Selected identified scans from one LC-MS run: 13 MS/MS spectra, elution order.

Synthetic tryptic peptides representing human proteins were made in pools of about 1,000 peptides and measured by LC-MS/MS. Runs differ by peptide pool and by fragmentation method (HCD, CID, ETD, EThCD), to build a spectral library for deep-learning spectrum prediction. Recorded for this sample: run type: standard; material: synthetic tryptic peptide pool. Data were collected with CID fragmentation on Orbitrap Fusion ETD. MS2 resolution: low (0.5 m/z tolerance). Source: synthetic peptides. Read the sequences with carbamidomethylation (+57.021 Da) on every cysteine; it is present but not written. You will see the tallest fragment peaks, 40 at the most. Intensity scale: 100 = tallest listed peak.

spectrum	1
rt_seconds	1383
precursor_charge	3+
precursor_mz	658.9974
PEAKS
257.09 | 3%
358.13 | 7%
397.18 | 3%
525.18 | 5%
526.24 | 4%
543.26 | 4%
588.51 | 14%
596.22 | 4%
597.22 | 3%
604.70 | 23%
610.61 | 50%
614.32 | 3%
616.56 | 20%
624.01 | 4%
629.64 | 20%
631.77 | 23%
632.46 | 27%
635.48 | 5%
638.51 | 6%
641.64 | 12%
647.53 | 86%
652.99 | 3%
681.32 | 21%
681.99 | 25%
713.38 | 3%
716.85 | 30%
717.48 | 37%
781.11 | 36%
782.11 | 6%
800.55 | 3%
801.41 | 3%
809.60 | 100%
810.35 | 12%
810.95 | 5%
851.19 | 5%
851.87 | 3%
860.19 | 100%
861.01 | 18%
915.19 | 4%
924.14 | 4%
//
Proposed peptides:
- AGQTGQAVSGAQVSSWRER (90%)
Precursor error: +1.8 ppm
Fragment matches: 588.51 y10++; 631.77 y11++; 681.32 y12++; 716.85 y13++; 781.11 y14++; 809.60 y15++; 860.19 y16++; 924.14 y17++; 616.56 y17+++; 257.09 b3; 358.13 b4; 543.26 b6; 614.32 b7; 713.38 b8; 397.18 b5-H2O; 525.18 b6-H2O; 596.22 b7-H2O

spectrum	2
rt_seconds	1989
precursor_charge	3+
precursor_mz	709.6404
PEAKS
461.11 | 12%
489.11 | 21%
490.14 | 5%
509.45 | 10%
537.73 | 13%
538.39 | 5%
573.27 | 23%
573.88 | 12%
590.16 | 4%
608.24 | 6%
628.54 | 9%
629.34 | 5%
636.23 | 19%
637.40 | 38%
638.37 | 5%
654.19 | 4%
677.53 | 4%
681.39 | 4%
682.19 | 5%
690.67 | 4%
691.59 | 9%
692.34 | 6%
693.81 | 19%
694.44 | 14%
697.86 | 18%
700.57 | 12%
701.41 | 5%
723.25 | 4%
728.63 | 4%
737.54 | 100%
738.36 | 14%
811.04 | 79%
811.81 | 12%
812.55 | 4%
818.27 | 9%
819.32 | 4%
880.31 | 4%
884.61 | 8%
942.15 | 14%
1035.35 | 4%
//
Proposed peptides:
- EDDFFSLQAGHPSSCNTSK (99%)
Precursor error: -0.8 ppm
Fragment matches: 880.31 y8; 509.45 y9++; 537.73 y10++; 573.27 y11++; 637.40 y12++; 693.81 y13++; 737.54 y14++; 811.04 y15++; 884.61 y16++; 942.15 y17++; 654.19 b5; 489.11 b4-H2O; 636.23 b5-H2O; 723.25 b6-H2O; 628.54 y17+++ or y12-H2O++; 490.14 b4-H2O iso1

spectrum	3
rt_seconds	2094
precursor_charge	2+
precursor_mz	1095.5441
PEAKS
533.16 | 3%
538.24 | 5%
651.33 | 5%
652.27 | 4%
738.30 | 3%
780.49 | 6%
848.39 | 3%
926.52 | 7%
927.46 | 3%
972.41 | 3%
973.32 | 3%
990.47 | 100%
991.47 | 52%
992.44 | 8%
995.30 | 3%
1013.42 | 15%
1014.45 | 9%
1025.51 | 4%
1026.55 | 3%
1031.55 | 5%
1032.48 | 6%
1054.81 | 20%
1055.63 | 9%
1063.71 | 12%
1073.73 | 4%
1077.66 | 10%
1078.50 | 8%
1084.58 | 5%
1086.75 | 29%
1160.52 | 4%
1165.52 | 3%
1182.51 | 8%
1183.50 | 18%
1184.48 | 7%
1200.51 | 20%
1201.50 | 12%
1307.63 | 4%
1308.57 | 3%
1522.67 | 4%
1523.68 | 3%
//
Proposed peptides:
- QPTIDLSQM[+15.9949]AVPIQM[+15.9949]TQEK (90%)
Precursor error: +1.3 ppm
Fragment matches: 780.49 y6; 990.47 y8; 1160.52 y10; 1307.63 y11; 1522.67 y13; 1031.55 y18++; 1200.51 b11; 972.41 y8-H2O; 538.24 b5-NH3; 651.33 b6-NH3; 738.30 b7-NH3; 1013.42 b9-NH3; 1084.58 b10-NH3; 1182.51 b11-H2O; 1183.50 b11-NH3; 1086.75 precursor-H2O++; 991.47 y8 iso1; 1014.45 b9-NH3 iso1; 1184.48 b11-NH3 iso1; 1201.50 b11 iso1; 1308.57 y11 iso1; 1523.68 y13 iso1

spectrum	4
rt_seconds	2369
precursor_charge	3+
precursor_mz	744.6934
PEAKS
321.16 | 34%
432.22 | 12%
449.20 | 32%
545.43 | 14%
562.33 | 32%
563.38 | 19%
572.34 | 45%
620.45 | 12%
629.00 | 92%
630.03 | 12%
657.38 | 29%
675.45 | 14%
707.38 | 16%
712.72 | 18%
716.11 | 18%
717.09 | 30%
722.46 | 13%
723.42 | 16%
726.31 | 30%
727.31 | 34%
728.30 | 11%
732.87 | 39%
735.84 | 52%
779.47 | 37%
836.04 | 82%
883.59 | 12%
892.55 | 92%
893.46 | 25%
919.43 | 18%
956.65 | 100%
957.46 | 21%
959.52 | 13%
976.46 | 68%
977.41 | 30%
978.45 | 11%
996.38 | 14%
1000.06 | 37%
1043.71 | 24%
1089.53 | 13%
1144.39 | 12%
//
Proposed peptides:
- HAELQQCEFLGDEILQSSK (99%)
Precursor error: +2.5 ppm
Fragment matches: 321.16 y3; 449.20 y4; 562.33 y5; 675.45 y6; 919.43 y8; 976.46 y9; 1089.53 y10; 545.43 y10++; 707.38 b6; 996.38 b8; 572.34 b9++; 629.00 b10++; 779.47 b13++; 836.04 b14++; 892.55 b15++; 956.65 b16++; 1000.06 b17++; 1043.71 b18++; 432.22 y4-NH3; 883.59 b15-H2O++; 657.38 b11++ or y6-H2O; 977.41 y9 iso1

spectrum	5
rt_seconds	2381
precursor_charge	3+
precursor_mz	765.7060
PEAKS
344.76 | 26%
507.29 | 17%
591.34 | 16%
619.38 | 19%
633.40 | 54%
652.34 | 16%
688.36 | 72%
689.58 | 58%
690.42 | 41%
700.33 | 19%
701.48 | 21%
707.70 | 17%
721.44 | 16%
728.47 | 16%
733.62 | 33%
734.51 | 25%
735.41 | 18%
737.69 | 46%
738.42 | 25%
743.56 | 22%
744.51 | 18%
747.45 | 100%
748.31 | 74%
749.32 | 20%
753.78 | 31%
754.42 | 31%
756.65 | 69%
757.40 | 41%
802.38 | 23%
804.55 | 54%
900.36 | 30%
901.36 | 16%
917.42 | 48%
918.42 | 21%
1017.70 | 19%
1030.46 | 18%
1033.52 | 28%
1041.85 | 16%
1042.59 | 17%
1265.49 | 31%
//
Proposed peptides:
- LVM[+15.9949]ETIHDYFIDNPEISSR (90%)
Precursor error: +3.2 ppm
Fragment matches: 591.34 y5; 688.36 y6; 344.76 y6++; 802.38 y7; 917.42 y8; 1030.46 y9; 728.47 y12++; 1041.85 y17++; 1265.49 b10; 633.40 b10++; 747.45 b12++; 804.55 b13++; 1017.70 b17++; 738.42 b12-H2O++; 918.42 y8 iso1

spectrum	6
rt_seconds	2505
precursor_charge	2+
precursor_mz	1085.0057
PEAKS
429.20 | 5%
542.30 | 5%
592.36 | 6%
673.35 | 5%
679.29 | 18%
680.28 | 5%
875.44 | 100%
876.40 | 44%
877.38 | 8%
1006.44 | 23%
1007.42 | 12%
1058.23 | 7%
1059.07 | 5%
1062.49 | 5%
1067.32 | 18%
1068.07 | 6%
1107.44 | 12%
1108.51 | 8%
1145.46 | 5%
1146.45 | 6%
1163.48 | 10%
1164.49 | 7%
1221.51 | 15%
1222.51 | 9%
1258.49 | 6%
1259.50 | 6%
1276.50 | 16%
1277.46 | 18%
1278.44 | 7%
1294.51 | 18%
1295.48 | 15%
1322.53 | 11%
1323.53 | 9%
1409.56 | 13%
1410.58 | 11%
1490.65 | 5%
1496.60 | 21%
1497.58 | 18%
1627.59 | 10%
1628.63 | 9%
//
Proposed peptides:
- WIEIMSSTNTMPVSSCTPK (99%)
Precursor error: +0.8 ppm
Fragment matches: 592.36 y5; 679.29 y6; 875.44 y8; 1006.44 y9; 1107.44 y10; 1221.51 y11; 1322.53 y12; 1409.56 y13; 1496.60 y14; 1627.59 y15; 429.20 b3; 542.30 b4; 673.35 b5; 1062.49 b9; 1163.48 b10; 1294.51 b11; 1490.65 b13; 1145.46 b10-H2O; 1146.45 b10-NH3; 1276.50 b11-H2O; 1277.46 b11-NH3; 680.28 y6 iso1; 876.40 y8 iso1; 1007.42 y9 iso1; 1108.51 y10 iso1; 1164.49 b10 iso1; 1222.51 y11 iso1; 1278.44 b11-NH3 iso1; 1295.48 b11 iso1; 1323.53 y12 iso1; 1410.58 y13 iso1; 1497.58 y14 iso1; 1628.63 y15 iso1

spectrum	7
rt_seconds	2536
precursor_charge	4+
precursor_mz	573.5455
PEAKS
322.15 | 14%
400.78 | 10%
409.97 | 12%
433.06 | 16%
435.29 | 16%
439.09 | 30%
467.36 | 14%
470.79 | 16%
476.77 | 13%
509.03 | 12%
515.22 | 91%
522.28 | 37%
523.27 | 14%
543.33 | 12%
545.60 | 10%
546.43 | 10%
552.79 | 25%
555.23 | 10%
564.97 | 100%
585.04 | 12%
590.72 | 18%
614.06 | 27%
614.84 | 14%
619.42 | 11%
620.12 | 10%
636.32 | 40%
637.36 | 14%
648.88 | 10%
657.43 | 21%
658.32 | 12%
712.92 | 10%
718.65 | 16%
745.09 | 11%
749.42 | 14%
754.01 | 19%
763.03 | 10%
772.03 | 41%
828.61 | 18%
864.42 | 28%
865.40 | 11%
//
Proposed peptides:
- HNIYEKAFSHSLDLNSIFR (99%)
Precursor error: +1.5 ppm
Fragment matches: 322.15 y2; 435.29 y3; 522.28 y4; 636.32 y5; 749.42 y6; 864.42 y7; 754.01 y13++; 772.03 b13++; 515.22 b13+++; 828.61 b14++; 763.03 b13-H2O++; 718.65 y12++ or y18+++; 523.27 y4 iso1; 637.36 y5 iso1; 865.40 y7 iso1

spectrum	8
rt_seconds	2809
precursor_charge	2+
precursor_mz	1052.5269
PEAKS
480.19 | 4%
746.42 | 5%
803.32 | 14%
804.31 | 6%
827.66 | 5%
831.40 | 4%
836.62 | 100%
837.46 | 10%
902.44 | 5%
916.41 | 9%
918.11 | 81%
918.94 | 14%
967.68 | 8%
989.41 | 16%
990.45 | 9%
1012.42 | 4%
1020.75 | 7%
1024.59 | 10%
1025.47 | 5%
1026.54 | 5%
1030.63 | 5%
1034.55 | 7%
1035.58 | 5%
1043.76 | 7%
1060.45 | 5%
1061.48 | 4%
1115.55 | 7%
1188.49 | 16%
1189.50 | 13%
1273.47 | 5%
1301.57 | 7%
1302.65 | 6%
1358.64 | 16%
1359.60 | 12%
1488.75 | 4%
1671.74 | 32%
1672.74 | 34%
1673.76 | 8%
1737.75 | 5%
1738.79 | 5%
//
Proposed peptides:
- GLVYPSEGIQASVCYLYGK (99%)
Precursor error: +2.2 ppm
Fragment matches: 480.19 y4; 902.44 y7; 989.41 y8; 1060.45 y9; 1188.49 y10; 1358.64 y12; 1671.74 y15; 836.62 y15++; 918.11 y16++; 967.68 y17++; 746.42 b7; 916.41 b9; 1115.55 b11; 1737.75 b16; 803.32 y6 or b8; 990.45 y8 iso1; 1061.48 y9 iso1; 1189.50 y10 iso1; 1359.60 y12 iso1; 1672.74 y15 iso1; 1738.79 b16 iso1

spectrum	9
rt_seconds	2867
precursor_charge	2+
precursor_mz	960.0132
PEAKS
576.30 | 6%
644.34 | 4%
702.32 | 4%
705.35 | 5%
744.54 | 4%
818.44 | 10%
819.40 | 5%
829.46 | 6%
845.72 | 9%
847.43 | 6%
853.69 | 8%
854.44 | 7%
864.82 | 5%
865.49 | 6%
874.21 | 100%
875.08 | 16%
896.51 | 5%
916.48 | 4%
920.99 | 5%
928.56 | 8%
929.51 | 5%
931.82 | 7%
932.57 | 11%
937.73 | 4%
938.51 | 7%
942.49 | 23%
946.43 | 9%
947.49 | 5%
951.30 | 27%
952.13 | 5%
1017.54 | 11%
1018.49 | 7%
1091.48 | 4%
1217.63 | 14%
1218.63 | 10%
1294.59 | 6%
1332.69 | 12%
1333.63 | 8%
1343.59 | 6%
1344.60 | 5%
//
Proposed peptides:
- GDGPFLDSLAKLEAGTVTK (99%)
Precursor error: +3.7 ppm
Fragment matches: 576.30 y6; 705.35 y7; 818.44 y8; 946.43 y9; 1017.54 y10; 1217.63 y12; 1332.69 y13; 845.72 y16++; 874.21 y17++; 702.32 b7; 1343.59 b13; 928.56 y9-H2O; 819.40 y8 iso1; 947.49 y9 iso1; 1018.49 y10 iso1; 1218.63 y12 iso1; 1333.63 y13 iso1; 1344.60 b13 iso1

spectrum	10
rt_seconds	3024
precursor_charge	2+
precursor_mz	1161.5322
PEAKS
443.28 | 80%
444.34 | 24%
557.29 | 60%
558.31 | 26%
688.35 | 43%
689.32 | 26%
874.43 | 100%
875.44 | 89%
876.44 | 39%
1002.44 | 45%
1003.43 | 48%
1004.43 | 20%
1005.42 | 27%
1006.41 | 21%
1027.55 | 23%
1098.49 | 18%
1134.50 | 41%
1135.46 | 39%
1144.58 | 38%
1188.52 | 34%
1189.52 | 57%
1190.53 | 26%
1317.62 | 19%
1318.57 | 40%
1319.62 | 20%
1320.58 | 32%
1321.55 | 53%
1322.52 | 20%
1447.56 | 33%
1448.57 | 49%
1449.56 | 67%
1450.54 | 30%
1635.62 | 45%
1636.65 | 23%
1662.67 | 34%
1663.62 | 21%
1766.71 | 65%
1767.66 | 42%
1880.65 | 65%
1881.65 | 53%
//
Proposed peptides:
- DVAIDFSQEEWQWMNPAQK (90%)
Precursor error: +3.3 ppm
Fragment matches: 443.28 y4; 557.29 y5; 688.35 y6; 874.43 y7; 1002.44 y8; 1188.52 y9; 1317.62 y10; 1005.42 b9; 1134.50 b10; 1320.58 b11; 1448.57 b12; 444.34 y4 iso1; 558.31 y5 iso1; 1006.41 b9 iso1

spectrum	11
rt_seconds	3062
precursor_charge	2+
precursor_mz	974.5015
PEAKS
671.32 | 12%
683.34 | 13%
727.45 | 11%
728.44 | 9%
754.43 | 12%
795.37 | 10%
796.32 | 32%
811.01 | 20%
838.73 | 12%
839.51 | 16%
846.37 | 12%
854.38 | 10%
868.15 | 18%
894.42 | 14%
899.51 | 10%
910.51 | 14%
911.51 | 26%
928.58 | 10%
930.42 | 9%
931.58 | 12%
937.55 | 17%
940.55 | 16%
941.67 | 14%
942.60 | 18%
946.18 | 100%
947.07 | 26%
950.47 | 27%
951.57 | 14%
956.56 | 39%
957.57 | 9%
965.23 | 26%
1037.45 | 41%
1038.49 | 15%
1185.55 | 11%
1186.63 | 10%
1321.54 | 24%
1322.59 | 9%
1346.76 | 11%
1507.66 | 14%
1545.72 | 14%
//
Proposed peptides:
- DVIIWGNISGNNYVDLR (90%)
Precursor error: +1.8 ppm
Fragment matches: 950.47 y8; 1037.45 y9; 1321.54 y12; 1507.66 y13; 754.43 y13++; 811.01 y14++; 911.51 b8; 1545.72 b14; 894.42 b8-NH3; 951.57 y8 iso1; 1322.59 y12 iso1

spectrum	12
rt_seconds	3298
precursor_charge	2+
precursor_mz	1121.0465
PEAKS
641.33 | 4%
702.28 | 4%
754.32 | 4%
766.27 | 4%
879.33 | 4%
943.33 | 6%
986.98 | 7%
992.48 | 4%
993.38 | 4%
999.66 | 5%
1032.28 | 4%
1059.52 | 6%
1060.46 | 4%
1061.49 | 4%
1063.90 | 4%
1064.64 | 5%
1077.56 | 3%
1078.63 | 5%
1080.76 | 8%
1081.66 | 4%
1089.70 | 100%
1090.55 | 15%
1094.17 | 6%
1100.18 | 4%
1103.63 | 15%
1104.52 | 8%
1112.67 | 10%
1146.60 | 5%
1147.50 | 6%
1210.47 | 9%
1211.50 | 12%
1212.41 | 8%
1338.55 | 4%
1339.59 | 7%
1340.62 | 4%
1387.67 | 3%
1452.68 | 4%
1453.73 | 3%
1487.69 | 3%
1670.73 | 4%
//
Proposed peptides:
- DEITLSMLKSMLLM[+15.9949]EAEDR (90%)
Precursor error: +2.1 ppm
Fragment matches: 766.27 y6; 879.33 y7; 992.48 y8; 1210.47 y10; 1338.55 y11; 641.33 b6-H2O

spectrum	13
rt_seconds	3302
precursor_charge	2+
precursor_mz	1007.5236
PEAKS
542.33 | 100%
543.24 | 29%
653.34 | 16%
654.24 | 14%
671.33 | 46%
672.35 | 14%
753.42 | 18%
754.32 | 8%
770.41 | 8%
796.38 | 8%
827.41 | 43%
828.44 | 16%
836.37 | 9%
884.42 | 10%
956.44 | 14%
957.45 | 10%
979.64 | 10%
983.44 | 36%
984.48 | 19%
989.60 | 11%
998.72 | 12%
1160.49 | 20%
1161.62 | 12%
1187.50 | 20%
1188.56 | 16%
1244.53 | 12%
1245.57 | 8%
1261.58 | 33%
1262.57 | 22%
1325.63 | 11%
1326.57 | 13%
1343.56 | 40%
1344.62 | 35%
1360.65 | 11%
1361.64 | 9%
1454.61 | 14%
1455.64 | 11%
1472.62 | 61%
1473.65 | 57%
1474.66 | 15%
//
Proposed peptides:
- VMYFLVTFGEGVEPANLK (99%)
Precursor error: +2.2 ppm
Fragment matches: 542.33 y5; 671.33 y6; 770.41 y7; 827.41 y8; 956.44 y9; 1160.49 y11; 1261.58 y12; 1360.65 y13; 753.42 b6; 1187.50 b10; 1244.53 b11; 1343.56 b12; 1472.62 b13; 653.34 y6-H2O; 836.37 b7-H2O; 983.44 b8-H2O; 1325.63 b12-H2O; 1454.61 b13-H2O; 998.72 precursor-H2O++; 543.24 y5 iso1; 672.35 y6 iso1; 754.32 b6 iso1; 828.44 y8 iso1; 957.45 y9 iso1; 984.48 b8-H2O iso1; 1161.62 y11 iso1; 1188.56 b10 iso1; 1245.57 b11 iso1; 1262.57 y12 iso1; 1344.62 b12 iso1; 1361.64 y13 iso1; 1455.64 b13-H2O iso1